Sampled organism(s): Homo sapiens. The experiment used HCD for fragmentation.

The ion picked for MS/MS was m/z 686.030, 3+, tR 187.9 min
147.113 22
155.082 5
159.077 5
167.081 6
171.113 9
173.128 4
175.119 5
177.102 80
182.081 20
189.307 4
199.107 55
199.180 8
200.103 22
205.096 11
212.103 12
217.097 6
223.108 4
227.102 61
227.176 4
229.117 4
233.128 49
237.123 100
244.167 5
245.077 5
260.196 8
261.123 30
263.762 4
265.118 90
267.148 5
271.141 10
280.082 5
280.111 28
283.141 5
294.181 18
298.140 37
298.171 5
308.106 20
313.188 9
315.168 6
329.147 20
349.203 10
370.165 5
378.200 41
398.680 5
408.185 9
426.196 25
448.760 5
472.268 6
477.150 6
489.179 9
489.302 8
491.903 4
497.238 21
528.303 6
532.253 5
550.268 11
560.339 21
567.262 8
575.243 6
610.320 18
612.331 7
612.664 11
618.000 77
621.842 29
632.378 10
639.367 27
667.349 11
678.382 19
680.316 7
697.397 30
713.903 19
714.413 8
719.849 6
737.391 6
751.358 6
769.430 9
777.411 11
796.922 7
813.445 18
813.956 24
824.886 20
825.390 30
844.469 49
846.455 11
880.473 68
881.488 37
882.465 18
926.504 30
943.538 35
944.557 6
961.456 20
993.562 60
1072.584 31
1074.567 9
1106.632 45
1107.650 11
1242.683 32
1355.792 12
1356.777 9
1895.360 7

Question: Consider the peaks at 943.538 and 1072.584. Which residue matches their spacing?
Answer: Observed 129.046, residue mass 129.043, matched to glutamate (E).

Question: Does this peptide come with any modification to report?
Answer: No reportable modification.

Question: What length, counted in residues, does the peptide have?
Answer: 20 residues long.

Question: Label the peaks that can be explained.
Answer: 147.113: y1+, 260.196: y2+, 489.302: y5+, 560.339: y6+, 697.397: y7+, 349.203: y7++, 844.469: y8+, 943.538: y9+, 472.268: y9++, 1072.584: y10+, 1242.683: y12+, 621.842: y12++, 1355.792: y13+, 678.382: y13++, 713.903: y14++, 813.445: y16++, 926.504: y18++, 618.000: y18+++, 205.096: b2+, 769.430: y15-NH3++, 177.102: a2+, 271.141: AQA internal, 298.140: PEA internal, 313.188: QAL internal, 329.147: EAQ internal, 426.196: PEAQ internal, 497.238: PEAQA internal, 610.320: PEAQAL internal

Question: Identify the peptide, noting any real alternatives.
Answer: GFPEAQALGLEVFHAGTALK
Match probability: 0.90